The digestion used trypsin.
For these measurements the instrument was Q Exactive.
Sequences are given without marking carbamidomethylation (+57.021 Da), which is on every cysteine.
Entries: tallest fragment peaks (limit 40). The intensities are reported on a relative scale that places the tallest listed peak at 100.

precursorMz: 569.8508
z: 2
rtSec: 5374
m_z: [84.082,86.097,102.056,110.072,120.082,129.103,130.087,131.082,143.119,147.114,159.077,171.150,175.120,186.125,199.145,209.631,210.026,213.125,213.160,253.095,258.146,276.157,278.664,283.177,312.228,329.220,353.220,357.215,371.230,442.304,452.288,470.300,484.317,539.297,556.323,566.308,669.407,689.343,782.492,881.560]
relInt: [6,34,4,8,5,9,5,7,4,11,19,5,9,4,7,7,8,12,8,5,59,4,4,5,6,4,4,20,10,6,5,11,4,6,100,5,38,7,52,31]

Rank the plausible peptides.
SAVVLLPGLNR (99%)

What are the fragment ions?
y1 at 175.120 | y5 at 556.323 | y5++ at 278.664 | y6 at 669.407 | y7 at 782.492 | y8 at 881.560 | b2 at 159.077 | b3 at 258.146 | b4 at 357.215 | b5 at 470.300 | y5-NH3 at 539.297 | b5-H2O at 452.288 | a2 at 131.082 | a4 at 329.220 | a5 at 442.304 | VV-CO internal at 171.150 | VV internal at 199.145 | VL internal at 213.160 | VVL internal at 312.228 | imm L/I at 86.097

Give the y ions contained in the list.
y1, y5, y6, y7 and y8.

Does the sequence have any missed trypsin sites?
No, none.